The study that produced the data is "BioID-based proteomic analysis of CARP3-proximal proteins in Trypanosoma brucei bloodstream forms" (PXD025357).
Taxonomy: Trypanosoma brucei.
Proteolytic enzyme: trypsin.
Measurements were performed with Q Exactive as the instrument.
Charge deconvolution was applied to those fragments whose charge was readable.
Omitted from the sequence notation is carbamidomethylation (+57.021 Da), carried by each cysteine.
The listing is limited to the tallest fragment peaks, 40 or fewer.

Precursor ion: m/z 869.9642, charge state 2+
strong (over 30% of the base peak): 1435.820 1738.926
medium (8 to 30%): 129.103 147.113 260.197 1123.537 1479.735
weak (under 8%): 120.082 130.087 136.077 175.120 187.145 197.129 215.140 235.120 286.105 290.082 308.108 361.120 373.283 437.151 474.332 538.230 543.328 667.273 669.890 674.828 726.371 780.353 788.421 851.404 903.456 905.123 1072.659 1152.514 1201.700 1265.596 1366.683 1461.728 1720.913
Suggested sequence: SSEPHELKDEITLLK
Probability: 99%
Modifications: none | Monoisotopic mass: 1737.9149 Da | Precursor error: -0.6 ppm | Cleavages seen: 10 of 14 | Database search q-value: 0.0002 | From protein: CS domain-containing protein (Tb09.211.1690, Q38DY5) | Observed mass: 1737.914 Da | Order not shown by the fragments: S1-E3, K8-E10
Fragment assignments: 129.103 y(1)-H2O, 130.087 y(1)-NH3, 147.113 y(1), 187.145 int. IT-CO, 197.129 int. IT-H2O, 215.140 int. IT, 235.120 int. PH, 260.197 y(2), 286.105 b(3)-H2O, 373.283 y(3), 474.332 y(4), 538.230 b(5), 667.273 b(6), 669.890 y(11)^2, 674.828 b(12)-H2O^2, 780.353 b(7), 1072.659 y(9), 1152.514 b(10), 1201.700 y(10), 1265.596 b(11), 1435.820 y(12), 1461.728 b(13)-H2O, 1479.735 b(13), 1738.926 precursor